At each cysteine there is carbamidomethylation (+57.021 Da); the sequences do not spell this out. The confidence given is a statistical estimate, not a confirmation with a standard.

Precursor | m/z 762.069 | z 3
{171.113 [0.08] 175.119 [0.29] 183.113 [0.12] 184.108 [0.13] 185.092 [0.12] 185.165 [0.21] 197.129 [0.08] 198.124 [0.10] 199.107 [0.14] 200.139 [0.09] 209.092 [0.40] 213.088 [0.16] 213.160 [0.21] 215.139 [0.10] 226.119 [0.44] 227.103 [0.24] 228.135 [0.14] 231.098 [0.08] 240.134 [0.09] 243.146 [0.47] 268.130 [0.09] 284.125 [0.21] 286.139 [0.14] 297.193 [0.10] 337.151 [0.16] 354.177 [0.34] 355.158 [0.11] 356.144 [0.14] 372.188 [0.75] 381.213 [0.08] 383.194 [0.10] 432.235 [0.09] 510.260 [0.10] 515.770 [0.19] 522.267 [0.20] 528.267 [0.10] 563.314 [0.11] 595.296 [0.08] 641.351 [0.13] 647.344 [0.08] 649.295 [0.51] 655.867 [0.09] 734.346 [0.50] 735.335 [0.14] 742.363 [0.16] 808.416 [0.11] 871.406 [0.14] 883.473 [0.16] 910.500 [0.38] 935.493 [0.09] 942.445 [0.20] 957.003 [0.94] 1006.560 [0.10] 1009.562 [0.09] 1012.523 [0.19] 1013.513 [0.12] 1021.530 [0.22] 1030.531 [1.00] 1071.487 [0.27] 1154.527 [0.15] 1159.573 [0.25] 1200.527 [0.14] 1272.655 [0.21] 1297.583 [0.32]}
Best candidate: NKEPSLTELLEPAKPDFAER (prob. 0.90)
Elemental formula: C101H162N26O34
Theoretical neutral mass: 2283.1747 Da
Identified fragments: 175.119 is y1, 185.092 is int. PS, 197.129 is int. LT-H2O, 199.107 is int. EP-CO, 200.139 is int. AK, 209.092 is int. EP-H2O, 213.088 is int. PD, 215.139 is int. LT, 226.119 is b2-NH3, 227.103 is int. EP, 231.098 is int. TE, 243.146 is b2, 297.193 is int. PAK, 354.177 is b3-H2O, 355.158 is b3-NH3, 372.188 is b3, 515.770 is y9^2+, 522.267 is y4, 528.267 is int. PSLTE, 563.314 is b10^2+, 641.351 is int. PSLTEL, 734.346 is y6, 808.416 is y14^2+, 957.003 is y17^2+, 1012.523 is b9, 1013.513 is y9-NH3, 1021.530 is y18^2+, 1030.531 is y9, 1159.573 is y10, 1272.655 is y11

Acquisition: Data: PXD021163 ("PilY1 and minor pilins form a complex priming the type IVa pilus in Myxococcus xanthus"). organism=Myxococcus xanthus DK 1622. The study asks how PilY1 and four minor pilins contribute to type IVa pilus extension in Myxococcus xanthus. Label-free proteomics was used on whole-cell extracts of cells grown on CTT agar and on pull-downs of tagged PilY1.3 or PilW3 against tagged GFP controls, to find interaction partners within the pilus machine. Experimental condition: strain: DK1622 derivative. The protease used was trypsin. MS/MS acquired on Q Exactive.